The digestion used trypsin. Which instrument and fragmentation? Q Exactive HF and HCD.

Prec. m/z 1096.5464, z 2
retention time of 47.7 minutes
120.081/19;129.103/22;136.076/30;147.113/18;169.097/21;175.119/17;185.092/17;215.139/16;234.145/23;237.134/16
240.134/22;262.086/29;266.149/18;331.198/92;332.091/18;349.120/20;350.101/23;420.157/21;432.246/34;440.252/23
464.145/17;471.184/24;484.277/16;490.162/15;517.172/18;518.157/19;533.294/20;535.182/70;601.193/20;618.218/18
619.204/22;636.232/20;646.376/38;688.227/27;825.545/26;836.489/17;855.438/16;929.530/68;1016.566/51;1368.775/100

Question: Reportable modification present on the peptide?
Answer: Yes, the peptide carries oxidation on M3.

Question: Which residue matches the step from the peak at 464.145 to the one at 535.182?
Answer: Gap 71.037: alanine (A), residue mass 71.037.

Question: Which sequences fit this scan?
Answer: DSM(ox)NATSTPAALSPSVLTTPSK
Confidence: 0.99

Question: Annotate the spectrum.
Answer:
* 147.113 = y1
* 234.145 = y2
* 331.198 = y3
* 432.246 = y4
* 533.294 = y5
* 646.376 = y6
* 929.530 = y9
* 1016.566 = y10
* 1368.775 = y14
* 350.101 = b3
* 464.145 = b4
* 535.182 = b5
* 636.232 = b6
* 129.103 = y1-H2O
* 332.091 = b3-H2O
* 471.184 = b5-CH4SO
* 517.172 = b5-H2O
* 518.157 = b5-NH3
* 618.218 = b6-H2O
* 619.204 = b6-NH3
* 169.097 = int(PA)
* 185.092 = int(SP)
* 215.139 = int(LT)
* 240.134 = int(PAA)
* 262.086 = int(M(ox)N)
* 349.120 = int(SM(ox)N)
* 420.157 = int(SM(ox)NA)
* 440.252 = int(PAALS)